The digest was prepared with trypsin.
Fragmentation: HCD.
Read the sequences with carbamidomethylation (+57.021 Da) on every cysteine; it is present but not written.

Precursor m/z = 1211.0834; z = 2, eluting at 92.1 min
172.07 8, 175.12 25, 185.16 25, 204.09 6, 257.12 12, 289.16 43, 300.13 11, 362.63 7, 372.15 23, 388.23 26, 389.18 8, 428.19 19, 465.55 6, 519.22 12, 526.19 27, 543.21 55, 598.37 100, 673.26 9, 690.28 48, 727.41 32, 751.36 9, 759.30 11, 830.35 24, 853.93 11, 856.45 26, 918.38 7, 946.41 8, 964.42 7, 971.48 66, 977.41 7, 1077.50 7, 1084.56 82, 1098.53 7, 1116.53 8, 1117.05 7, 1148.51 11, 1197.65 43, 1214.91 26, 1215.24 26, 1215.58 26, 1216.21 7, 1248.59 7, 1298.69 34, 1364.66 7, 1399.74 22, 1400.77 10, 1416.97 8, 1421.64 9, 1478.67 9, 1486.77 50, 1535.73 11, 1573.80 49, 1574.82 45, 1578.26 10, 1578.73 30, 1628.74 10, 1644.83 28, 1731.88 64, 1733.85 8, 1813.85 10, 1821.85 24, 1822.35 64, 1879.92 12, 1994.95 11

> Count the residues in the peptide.
It contains 21 residues.

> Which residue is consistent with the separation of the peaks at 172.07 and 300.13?
For a gap of 128.06, the match is glutamine (Q), with residue mass 128.06.

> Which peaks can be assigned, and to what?
172.07 (b1), 175.12 (y1), 257.12 (int(QQ)), 289.16 (y2), 300.13 (b2), 372.15 (int(QQD)), 388.23 (y3), 428.19 (b3), 519.22 (int(QQDF)), 526.19 (b4-NH3), 543.21 (b4), 598.37 (y5), 673.26 (b5-NH3), 690.28 (b5), 727.41 (y6), 759.30 (b6-H2O), 830.35 (b7-H2O), 856.45 (y7), 971.48 (y8), 1084.56 (y9), 1116.53 (y20-H2O^2), 1197.65 (y10), 1298.69 (y11), 1399.74 (y12), 1486.77 (y13), 1573.80 (y14), 1644.83 (y15), 1731.88 (y16)

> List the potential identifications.
[Carbamyl]-QQQDFSASSTTILDEEPIVNR, probability 0.99

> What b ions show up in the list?
b1, b2, b3, b4 and b5.

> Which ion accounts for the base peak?
Ion: y5. m/z: 598.37. Corresponds to the last 5 residues (PIVNR), charge 1+.

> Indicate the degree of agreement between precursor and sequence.
Taking 1211.0801 as the calculated m/z, the error equals +2.8 ppm.

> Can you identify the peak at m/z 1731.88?
It is y16 at m/z 1731.88: the last 16 residues (SASSTTILDEEPIVNR), charge 1+.